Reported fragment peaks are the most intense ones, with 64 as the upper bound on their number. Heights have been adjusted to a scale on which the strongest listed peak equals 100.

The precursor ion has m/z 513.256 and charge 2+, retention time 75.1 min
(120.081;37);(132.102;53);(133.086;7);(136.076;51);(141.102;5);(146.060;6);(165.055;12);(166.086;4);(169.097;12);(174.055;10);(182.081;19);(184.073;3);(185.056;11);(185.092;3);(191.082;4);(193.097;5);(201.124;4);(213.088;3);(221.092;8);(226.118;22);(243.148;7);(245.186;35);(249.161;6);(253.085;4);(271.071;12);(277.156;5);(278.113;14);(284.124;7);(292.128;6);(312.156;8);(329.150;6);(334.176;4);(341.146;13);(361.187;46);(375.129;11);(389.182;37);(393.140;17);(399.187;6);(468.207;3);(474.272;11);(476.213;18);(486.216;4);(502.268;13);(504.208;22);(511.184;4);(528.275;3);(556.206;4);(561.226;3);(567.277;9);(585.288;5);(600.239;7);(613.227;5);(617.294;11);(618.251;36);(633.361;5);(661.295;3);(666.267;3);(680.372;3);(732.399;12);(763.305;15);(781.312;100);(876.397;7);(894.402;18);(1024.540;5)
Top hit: SGPDFNYIL (0.80) or DPACPEAPIL (0.15)
More than one sequence is compatible with the scan.
Annotated peaks (top candidate): 132.102 = y(1), 245.186 = y(2), 504.208 = b(5), 618.251 = b(6), 781.312 = b(7), 894.402 = b(8), 600.239 = b(6)-H2O, 763.305 = b(7)-H2O, 876.397 = b(8)-H2O, 476.213 = a(5), 185.092 = internal PD-CO, 213.088 = internal PD, 249.161 = internal YI-CO, 277.156 = internal YI, 278.113 = internal NY, 120.081 = Imm-F, 136.076 = Imm-Y

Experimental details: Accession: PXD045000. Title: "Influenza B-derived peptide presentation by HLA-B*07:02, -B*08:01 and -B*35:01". Source organism: Homo sapiens. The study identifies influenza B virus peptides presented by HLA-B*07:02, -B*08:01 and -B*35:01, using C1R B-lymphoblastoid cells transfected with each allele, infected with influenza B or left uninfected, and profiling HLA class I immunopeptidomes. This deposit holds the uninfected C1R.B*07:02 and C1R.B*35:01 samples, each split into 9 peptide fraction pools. Conditions of this sample: strain: C1R.B*35:01; material: B-lymphoblastoid cells; genotype: transfected with HLA-B*35:01; treatment: uninfected; extract: HLA class I peptides immunopurified with W6/32 antibody; fraction: pool 8. Digestion protocol: none (no protease). The experiment used Q Exactive as its mass spectrometer.